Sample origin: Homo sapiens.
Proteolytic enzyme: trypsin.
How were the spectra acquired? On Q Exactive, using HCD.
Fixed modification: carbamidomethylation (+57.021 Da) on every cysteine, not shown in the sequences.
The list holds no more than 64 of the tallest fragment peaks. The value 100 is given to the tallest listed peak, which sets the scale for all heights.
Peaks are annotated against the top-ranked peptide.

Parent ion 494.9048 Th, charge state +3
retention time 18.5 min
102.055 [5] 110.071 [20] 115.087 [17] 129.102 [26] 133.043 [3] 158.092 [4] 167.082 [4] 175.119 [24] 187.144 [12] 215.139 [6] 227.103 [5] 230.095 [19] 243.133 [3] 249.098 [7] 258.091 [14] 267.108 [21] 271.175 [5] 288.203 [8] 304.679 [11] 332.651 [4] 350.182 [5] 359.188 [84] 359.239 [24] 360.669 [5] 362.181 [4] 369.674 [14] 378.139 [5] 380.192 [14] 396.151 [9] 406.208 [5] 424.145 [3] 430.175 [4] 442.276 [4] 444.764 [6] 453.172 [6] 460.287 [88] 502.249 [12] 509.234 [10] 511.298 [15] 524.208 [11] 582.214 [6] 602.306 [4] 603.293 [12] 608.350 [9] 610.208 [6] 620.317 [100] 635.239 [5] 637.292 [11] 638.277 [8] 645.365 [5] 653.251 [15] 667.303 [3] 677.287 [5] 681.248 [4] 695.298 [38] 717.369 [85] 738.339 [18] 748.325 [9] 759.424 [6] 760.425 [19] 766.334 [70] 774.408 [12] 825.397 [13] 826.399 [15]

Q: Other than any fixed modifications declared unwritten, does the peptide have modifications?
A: Negative.

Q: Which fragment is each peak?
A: {"175.119": "y1 +R", "288.203": "y2 +I", "359.239": "y3 +A", "460.287": "y4 +T", "620.317": "y5 +C", "717.369": "y6 +P", "359.188": "y6(2+)", "243.133": "b2 +LE", "380.192": "b3 +H", "509.234": "b4 +E", "638.277": "b5 +E", "695.298": "b6 +G", "766.334": "b7 +A", "158.092": "y1-NH3", "271.175": "y2-NH3", "442.276": "y4-H2O", "602.306": "y5-H2O", "603.293": "y5-NH3", "350.182": "y6-H2O(2+)", "362.181": "b3-H2O", "677.287": "b6-H2O", "748.325": "b7-H2O", "215.139": "a2", "667.303": "a6", "738.339": "a7", "230.095": "int. PC-CO", "249.098": "int. EH-H2O", "258.091": "int. PC", "267.108": "int. EH", "378.139": "int. EHE-H2O", "396.151": "int. EHE", "430.175": "int. APCT", "453.172": "int. HEEG", "102.055": "imm. E", "110.071": "imm. H", "133.043": "imm. C(cam)"}

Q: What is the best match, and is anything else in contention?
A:
1. LEHEEGAPCTAIR	99%

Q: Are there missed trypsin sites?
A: Missed cleavages: none.

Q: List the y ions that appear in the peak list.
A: y1, y2, y3, y4, y5 and y6.

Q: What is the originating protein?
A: Cyclin-dependent kinase 18 (CDK18, Q07002), residues 177 to 189 (shared; other genes: 2).